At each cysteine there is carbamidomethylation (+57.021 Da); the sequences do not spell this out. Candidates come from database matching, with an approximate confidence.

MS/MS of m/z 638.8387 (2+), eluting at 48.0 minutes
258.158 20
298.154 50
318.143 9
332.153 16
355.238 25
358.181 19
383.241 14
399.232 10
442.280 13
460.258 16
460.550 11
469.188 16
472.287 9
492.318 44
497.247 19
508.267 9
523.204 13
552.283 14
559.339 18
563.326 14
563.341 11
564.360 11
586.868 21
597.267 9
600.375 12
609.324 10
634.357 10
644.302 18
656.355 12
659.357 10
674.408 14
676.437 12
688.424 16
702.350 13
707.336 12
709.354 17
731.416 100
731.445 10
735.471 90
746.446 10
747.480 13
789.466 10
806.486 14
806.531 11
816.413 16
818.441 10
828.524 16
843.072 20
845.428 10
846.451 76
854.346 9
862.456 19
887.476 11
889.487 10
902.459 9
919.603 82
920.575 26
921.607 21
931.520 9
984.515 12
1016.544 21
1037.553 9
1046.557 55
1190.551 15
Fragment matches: y5 563.326, y6 634.357, y7 731.416, y8 846.451, y10 1046.557, b3 318.143
Candidate peptides:
1. VMSIDPAAFIGR (confidence 50%)
2. VMSLDPAAFIGR (confidence 50%)
Leucine and isoleucine cannot be told apart here.
Neutral mass: 1275.663 Da

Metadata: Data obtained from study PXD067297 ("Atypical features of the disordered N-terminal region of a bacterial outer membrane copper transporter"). The specimen is from Caulobacter vibrioides NA1000. Recorded for this sample: strain: NA1000; medium: PYE. The proteins were cleaved with trypsin. Mass spectrometer: timsTOF Pro.